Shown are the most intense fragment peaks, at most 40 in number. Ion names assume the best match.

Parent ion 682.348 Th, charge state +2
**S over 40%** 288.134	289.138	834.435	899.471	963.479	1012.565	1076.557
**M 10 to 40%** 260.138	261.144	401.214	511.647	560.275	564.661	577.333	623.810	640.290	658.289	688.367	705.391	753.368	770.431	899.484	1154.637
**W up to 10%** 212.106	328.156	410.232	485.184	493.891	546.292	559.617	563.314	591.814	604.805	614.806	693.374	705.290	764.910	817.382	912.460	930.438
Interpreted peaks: y5 (577.33); y6 +Q (705.39); y7 +E (834.44); y8 +E (963.48); y9 +L (1076.56); b2 +TW (288.13); b3 +L (401.21); y6-NH3 (688.37); y7-CH4SO (770.43); y8-CH4SO (899.47); y9-CH4SO (1012.57); a2 (260.14)
Proposed peptide: TWLEEQGM(+15.99)ILK (very strong)
Theoretical neutral mass: 1362.6853 Da | Explained intensity: 59% | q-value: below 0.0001 | Taxon: Bos taurus

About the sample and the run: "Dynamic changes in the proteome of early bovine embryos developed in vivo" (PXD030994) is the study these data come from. Organism of origin: Bos taurus. Protein digestion was performed with trypsin. Instrument | timsTOF Pro.